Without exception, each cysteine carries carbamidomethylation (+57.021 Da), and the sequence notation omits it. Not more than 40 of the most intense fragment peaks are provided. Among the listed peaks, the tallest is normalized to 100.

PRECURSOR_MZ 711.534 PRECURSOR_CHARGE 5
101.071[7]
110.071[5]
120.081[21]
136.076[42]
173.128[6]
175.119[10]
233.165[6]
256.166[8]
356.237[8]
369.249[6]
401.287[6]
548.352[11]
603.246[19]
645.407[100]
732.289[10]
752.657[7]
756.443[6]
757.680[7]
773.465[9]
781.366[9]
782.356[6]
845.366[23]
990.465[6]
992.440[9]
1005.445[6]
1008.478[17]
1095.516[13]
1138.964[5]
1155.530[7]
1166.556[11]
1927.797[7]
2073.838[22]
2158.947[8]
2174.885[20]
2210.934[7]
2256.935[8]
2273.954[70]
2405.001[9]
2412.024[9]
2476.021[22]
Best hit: VTM[Oxidation]DDFLTAHHEM[Oxidation]GHIQYDMAYAAQPFLLR - uncertain, 40%; else VTM[Oxidation]DDFLTAHHEMGHIQYDM[Oxidation]AYAAQPFLLR - outside chance, 35%; else VTMDDFLTAHHEM[Oxidation]GHIQYDM[Oxidation]AYAAQPFLLR - outside chance, 15%
Localization is not certain.
Fragment annotation for the first candidate: 101.071 = imm. Q; 110.071 = imm. H; 120.081 = imm. F; 136.076 = imm. Y; 173.128 = a2; 175.119 = y1; 401.287 = y3; 548.352 = y4; 645.407 = y5; 756.443 = y6-NH3; 773.465 = y6; 992.440 = b9-H2O; 2158.947 = b18; 2256.935 = b19-NH3; 2273.954 = b19; 2405.001 = b20; 2412.024 = b21-CH4SO; 2476.021 = b21

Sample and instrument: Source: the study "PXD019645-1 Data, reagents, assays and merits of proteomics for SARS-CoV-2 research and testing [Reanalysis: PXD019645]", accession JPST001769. The proteins underwent trypsin digestion. The spectra were recorded on Orbitrap Fusion Lumos.